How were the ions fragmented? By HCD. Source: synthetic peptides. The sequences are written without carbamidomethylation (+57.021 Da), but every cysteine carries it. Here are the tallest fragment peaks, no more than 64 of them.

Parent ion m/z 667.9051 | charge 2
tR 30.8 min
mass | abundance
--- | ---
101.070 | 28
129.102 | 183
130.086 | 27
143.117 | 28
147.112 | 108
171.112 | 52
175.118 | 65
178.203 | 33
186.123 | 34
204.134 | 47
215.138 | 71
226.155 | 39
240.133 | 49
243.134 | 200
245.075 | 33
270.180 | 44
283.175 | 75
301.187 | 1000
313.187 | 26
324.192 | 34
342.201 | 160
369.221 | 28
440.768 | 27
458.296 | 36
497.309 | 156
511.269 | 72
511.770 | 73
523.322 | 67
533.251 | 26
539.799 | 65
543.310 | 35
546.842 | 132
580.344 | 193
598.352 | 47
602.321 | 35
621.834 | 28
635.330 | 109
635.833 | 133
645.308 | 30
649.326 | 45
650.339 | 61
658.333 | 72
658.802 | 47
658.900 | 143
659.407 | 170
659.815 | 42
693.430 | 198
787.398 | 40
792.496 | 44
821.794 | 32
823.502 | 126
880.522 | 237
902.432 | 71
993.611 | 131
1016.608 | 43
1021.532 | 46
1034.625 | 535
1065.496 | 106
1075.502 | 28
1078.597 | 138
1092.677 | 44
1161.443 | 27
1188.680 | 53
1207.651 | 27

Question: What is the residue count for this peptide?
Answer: It has 13 residues.

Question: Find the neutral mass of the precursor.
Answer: 1333.796 Da [(m/z − 1.00728) × 2].

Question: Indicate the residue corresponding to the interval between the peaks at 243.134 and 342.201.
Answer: The two peaks differ by 99.067; this matches valine (V), residue mass 99.068.

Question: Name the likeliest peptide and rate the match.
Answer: ELVLGPKPTVPGK
How sure: very high, 99%

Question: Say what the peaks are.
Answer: 129.10: y_1-H2O | 130.09: y_1-NH3 | 143.12: int LG-CO | 147.11: y_1 | 171.11: int LG | 186.12: y_2-H2O | 204.13: y_2 | 215.14: a_2 | 226.16: int PK | 243.13: b_2 | 270.18: int VLG | 283.18: y_3-H2O | 301.19: y_3 | 324.19: b_3-H2O | 342.20: b_3 | 440.77: y_9++ | 497.31: y_10++ | 523.32: int PKPTV | 546.84: y_11++ | 580.34: y_6-H2O | 598.35: y_6 | 658.90: p-H2O++ | 659.41: p-H2O++ isotope | 823.50: y_8 | 880.52: y_9 | 993.61: y_10 | 1016.61: b_10-H2O | 1034.63: b_10 | 1092.68: y_11

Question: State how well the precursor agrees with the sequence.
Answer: The theoretical m/z is 667.9057, which gives an error of -1.0 ppm.

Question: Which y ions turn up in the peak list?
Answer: y1, y2, y3, y6, y8, y9, y10 and y11.

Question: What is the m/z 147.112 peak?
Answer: The m/z 147.112 peak is y_1, meaning the last residue (K), charge 1+.